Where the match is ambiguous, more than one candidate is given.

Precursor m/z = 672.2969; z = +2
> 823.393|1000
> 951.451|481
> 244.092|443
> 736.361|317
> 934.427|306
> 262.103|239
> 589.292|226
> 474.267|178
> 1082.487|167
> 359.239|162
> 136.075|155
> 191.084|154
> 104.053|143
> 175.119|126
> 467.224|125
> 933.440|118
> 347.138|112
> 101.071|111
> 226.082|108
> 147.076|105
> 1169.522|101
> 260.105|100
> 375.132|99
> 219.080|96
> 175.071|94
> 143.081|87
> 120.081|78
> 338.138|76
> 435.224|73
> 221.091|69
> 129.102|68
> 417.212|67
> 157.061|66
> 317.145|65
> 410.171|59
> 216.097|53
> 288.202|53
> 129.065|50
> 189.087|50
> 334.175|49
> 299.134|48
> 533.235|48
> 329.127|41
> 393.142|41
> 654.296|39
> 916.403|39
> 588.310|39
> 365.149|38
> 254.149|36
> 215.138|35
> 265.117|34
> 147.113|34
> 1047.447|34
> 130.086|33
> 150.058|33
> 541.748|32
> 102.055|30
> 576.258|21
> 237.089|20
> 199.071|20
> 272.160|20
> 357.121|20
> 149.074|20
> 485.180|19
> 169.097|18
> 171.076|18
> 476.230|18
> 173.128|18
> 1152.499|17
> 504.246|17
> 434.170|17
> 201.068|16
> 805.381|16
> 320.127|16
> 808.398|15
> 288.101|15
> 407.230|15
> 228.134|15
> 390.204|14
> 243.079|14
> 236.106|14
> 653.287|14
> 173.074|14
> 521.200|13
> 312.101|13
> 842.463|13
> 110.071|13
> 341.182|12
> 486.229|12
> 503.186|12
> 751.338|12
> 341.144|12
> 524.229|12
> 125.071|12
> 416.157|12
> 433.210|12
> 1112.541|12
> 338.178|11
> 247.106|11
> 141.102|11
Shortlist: {"SSSMQSFDDALR": 0.99}
Theoretical neutral mass: 1342.5823 Da; Precursor error: -2.3 ppm; Bond coverage: 10 of 11; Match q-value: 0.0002; Precursor neutral mass: 1342.579 Da; Order not shown by the fragments: none
Matched peaks: Imm-Q = 101.07; Imm-M = 104.05; Imm-F = 120.08; a2 = 147.08; b2-18 = 157.06; b2 = 175.07; y1 = 175.12; internal-SM-28 = 191.08; internal-SM-18 = 201.07; internal-QS = 216.10; internal-SM = 219.08; b3-18 = 244.09; internal-MQ = 260.11; b3 = 262.10; y2 = 288.20; internal-SMQ-18 = 329.13; internal-SMQ = 347.14; y3 = 359.24; a4 = 365.15; b4-18 = 375.13; b4 = 393.14; internal-SSMQ = 434.17; y8-18^2 = 467.22; y4 = 474.27; y8^2 = 476.23; b5-18 = 503.19; b5 = 521.20; y9-17^2 = 533.24; y9^2 = 541.75; y10-18^2 = 576.26; y5 = 589.29; y6 = 736.36; y7-18 = 805.38; y7 = 823.39; y8-18 = 933.44; y8-17 = 934.43; y8 = 951.45; y9 = 1082.49; y10-17 = 1152.50; y10 = 1169.52

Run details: Experimental condition: material: salivary glands (mature females); extract: soluble protein, trypsin digest. The peptides result from digestion with trypsin. The mass spectrometer was Q Exactive Plus.